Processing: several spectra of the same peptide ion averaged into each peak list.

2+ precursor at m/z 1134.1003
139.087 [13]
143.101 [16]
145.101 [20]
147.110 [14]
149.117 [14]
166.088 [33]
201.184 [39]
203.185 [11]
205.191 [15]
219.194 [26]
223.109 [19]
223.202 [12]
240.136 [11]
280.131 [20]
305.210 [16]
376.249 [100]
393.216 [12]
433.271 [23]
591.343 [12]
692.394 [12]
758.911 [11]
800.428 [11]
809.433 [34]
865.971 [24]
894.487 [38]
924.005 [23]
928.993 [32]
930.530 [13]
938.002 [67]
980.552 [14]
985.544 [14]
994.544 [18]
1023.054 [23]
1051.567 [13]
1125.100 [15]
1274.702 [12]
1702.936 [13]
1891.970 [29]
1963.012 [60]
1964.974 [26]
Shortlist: {"[+304.2054]-AGSATVRPTEGAGGTLGSLGGF": "confident, 99%"}
Formula: C90[13C]7H159N28[15N]O33
Identified fragments:
y1 166.088
y2 223.109
y3 280.131
y4 393.216
y21 1891.970
b1 376.249
b2 433.271
b4 591.343
b5 692.394
b10 1274.702
b14 2+ 758.911
b15 2+ 809.433
b16 2+ 865.971
b17 2+ 894.487
b18 2+ 938.002
b19 2+ 994.544
b20 2+ 1023.054
b21 2+ 1051.567
b7-NH3 930.530
b15-H2O 2+ 800.428
b18-H2O 2+ 928.993
b19-H2O 2+ 985.544
precursor-H2O 2+ 1125.100
intact tag 305.210

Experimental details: The material is from Escherichia coli. MS2 fragmentation method: HCD.